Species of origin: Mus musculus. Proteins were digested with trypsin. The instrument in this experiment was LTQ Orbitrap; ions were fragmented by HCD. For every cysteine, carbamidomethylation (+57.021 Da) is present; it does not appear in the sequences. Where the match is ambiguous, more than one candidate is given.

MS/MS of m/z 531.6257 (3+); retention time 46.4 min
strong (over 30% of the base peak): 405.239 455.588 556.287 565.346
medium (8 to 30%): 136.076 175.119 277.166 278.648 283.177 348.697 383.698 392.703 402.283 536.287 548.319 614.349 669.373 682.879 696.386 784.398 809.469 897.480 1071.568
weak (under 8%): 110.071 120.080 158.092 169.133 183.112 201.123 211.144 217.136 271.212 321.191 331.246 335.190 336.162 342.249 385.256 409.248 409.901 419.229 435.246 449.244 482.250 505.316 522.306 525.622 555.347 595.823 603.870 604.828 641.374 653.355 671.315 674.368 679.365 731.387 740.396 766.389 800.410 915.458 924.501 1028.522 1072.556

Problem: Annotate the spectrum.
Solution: y_1+ +R (175.12), y_2+ +K[+28.0313] (331.25), y_3+ +A (402.28), y_4+ +Y (565.35), y_4++ (283.18), y_5+ +M (696.39), y_5++ (348.70), y_6+ +L (809.47), y_6++ (405.24), y_7+ +D (924.50), y_8+ +F (1071.57), y_8++ (536.29), y_9++ +K[+28.0313] (614.35), y_9+++ (409.90), y_10++ +H (682.88), y_10+++ (455.59), y_11++ +D (740.40), b_4+ (522.31), b_5+ +F (669.37), b_5++ (335.19), b_6+ +D (784.40), b_6++ (392.70), b_7+ +L (897.48), b_7++ (449.24), b_8+ +M (1028.52), y_1-NH3+ (158.09), y_3-NH3+ (385.26), y_4-NH3+ (548.32), y_5-NH3+ (679.37), y_10-NH3++ (674.37), y_11-H2O++ (731.39), b_6-H2O+ (766.39), b_6-H2O++ (383.70), a_2+ (201.12), a_5+ (641.37), parent-H2O+++ (525.62), int. K[+28.0313]FD (419.23), int. DHK[+28.0313]F (556.29), Imm-H (110.07), Imm-F (120.08), Imm-Y (136.08)

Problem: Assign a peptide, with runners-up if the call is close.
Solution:
#1 LDHK[+28.0313]FDLMYAK[+28.0313]R	very likely, 90%